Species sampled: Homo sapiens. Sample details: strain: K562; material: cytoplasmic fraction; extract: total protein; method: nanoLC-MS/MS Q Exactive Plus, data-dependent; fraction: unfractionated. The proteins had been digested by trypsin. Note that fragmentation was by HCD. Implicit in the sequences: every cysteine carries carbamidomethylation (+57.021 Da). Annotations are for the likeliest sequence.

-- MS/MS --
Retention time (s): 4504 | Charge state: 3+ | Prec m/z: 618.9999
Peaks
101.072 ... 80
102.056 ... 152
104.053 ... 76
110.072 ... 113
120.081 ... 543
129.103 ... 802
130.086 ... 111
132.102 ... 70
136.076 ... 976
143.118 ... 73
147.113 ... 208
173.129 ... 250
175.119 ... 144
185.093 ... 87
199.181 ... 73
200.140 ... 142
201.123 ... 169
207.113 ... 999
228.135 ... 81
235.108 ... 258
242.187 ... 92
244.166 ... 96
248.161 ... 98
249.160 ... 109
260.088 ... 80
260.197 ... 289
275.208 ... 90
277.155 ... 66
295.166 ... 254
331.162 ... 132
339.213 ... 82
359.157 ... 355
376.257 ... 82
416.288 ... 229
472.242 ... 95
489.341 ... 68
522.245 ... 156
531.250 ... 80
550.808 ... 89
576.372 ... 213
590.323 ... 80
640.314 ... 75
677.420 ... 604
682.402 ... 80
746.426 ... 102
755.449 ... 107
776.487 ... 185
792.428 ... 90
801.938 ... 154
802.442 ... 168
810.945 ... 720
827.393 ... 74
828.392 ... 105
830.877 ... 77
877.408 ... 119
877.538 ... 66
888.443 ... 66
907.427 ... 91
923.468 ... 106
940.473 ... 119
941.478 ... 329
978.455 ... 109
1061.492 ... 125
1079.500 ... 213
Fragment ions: 147.11 y1; 248.16 y2; 376.26 y3; 489.34 y4; 576.37 y5; 677.42 y6; 339.21 y6^2+; 776.49 y7; 877.54 y8; 746.43 y13^2+; 810.95 y14^2+; 235.11 b2; 877.41 b7; 978.46 b8; 1079.50 b9; 640.31 b11^2+; 129.10 y1-H2O; 130.09 y1-NH3; 801.94 y14-H2O^2+; 1061.49 b9-H2O; 531.25 b9-H2O^2+; 207.11 a2; 173.13 int(TV-CO); 201.12 int(TV); 242.19 int(LK); 102.06 immonium E; 120.08 immonium F; 802.44 y14-H2O^2+ isotope
Proposed peptides:
  SFEERVETTVTSLKTK | near certain, 99%
Modified residues: none
Calculated monoisotopic mass: 1853.9735 Da
Error: +2.4 ppm
Matched intensity: 56%
Backbone bonds with an ion: 11 of 15
Measured neutral mass: 1853.978 Da